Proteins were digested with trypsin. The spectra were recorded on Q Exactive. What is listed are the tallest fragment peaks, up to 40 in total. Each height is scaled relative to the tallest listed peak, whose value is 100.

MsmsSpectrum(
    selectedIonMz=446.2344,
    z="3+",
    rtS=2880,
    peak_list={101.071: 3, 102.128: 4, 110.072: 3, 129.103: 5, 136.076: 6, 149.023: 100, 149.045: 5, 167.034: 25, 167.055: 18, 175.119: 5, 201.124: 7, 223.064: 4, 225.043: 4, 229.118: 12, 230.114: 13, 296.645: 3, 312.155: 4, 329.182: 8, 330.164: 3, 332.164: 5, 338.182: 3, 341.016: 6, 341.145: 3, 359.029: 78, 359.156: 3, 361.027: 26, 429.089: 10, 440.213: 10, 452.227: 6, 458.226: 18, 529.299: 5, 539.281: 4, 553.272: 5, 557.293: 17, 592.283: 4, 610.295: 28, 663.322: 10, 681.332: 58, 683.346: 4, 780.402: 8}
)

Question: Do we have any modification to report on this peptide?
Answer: No modification to report.

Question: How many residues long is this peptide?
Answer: Residues: 12.

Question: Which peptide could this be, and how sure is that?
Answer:
- VETQVVAGTNYR [99%]

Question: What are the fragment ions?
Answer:
- 101.071: Q immonium
- 136.076: Y immonium
- 175.119: y1
- 201.124: a2
- 229.118: b2
- 230.114: AGT internal
- 296.645: y5-H2O²⁺
- 312.155: b3-H2O
- 329.182: TQV internal
- 330.164: b3
- 332.164: y6-H2O²⁺
- 338.182: y2
- 341.145: ETQ-H2O internal
- 359.156: ETQ internal
- 440.213: b4-H2O
- 452.227: y3
- 458.226: b4
- 529.299: a5
- 539.281: b5-H2O
- 553.272: y4
- 557.293: b5
- 592.283: y5-H2O
- 610.295: y5
- 663.322: y6-H2O
- 681.332: y6
- 780.402: y7